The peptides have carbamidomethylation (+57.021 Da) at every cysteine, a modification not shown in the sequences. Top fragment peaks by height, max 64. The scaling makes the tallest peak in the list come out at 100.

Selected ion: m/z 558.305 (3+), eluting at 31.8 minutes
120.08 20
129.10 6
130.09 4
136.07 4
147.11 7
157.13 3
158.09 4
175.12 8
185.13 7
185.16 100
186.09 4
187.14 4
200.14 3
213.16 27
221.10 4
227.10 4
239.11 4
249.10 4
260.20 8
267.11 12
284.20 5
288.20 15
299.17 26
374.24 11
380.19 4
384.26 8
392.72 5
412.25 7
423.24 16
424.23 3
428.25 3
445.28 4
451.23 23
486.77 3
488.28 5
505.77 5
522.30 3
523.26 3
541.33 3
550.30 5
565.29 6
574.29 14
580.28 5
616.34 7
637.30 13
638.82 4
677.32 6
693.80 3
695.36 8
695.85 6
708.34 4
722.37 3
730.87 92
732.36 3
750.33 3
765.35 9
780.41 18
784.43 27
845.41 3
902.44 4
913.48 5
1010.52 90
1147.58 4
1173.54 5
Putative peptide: LVALEHPEPAQAEIR
Confidence in the match: confident
Close rivals: n/a
Mods: none; Elemental formula: C74H121N21O23; Intensity explained: 70%; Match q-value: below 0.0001; Protein: Tetratricopeptide repeat protein 5 OB fold domain-containing protein (CELE_Y37E3.1, Q9BKU9); Residues: 139-153; Organism: Caenorhabditis elegans; Precursor neutral mass: 1671.893 Da; Order not shown by the fragments: P9-A10, A12-E13
Labelled peaks:
y1 175.12
y2 288.20
y4 488.28
y5 616.34
y7 784.43
y7++ 392.72
y8 913.48
y9 1010.52
y9++ 505.77
y10 1147.58
y10++ 574.29
y11++ 638.82
y12++ 695.36
y13++ 730.87
y14++ 780.41
b2 213.16
b3 284.20
y1-NH3 158.09
y10-H2O++ 565.29
y13-NH3++ 722.37
a2 185.16
int AL-CO 157.13
int AL 185.13
int PE 227.10
int EH-CO 239.11
int EH-H2O 249.10
int EH 267.11
int LEH 380.19
int ALEH 451.23

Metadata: Sample species: Caenorhabditis elegans. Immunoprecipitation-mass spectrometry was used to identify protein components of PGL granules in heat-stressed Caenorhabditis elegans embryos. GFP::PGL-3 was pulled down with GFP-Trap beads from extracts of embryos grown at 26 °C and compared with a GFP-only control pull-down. Recorded for this sample: material: embryos; treatment: heat stress (26 °C); extract: GFP-Trap immunoprecipitation. Protease used: trypsin. The spectra come from Orbitrap Exploris 480, and fragmentation was by HCD.